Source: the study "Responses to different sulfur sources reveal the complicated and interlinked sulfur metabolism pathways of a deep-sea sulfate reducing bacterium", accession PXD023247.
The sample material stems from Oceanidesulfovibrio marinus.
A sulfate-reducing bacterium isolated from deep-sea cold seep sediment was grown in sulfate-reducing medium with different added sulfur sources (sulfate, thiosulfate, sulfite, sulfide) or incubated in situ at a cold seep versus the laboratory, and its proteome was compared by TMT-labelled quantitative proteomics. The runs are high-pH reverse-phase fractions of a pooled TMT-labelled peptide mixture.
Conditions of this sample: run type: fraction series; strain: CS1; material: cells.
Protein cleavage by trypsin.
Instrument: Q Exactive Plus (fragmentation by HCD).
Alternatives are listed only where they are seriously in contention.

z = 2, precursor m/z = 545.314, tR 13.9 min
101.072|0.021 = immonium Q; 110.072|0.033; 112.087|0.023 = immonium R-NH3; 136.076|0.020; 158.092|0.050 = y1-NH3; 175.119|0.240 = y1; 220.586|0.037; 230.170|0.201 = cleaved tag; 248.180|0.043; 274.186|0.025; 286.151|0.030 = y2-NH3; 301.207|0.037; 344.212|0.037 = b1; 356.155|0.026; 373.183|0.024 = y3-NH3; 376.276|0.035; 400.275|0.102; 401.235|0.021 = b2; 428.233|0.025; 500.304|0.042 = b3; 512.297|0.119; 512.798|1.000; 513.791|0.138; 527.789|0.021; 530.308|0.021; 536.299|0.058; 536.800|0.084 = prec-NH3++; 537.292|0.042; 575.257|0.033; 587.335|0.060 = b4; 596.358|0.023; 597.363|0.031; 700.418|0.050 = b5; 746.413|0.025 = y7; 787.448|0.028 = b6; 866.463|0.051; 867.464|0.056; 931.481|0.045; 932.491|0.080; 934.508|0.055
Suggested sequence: (+229.16)-NGVSLSQR (99%)
Modified residues: a TMT 6/10/11-plex tag on the N-terminus | Chemical formula: C42[13C]4H81N14[15N]O15 | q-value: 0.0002 | Residues whose order the peaks leave open: none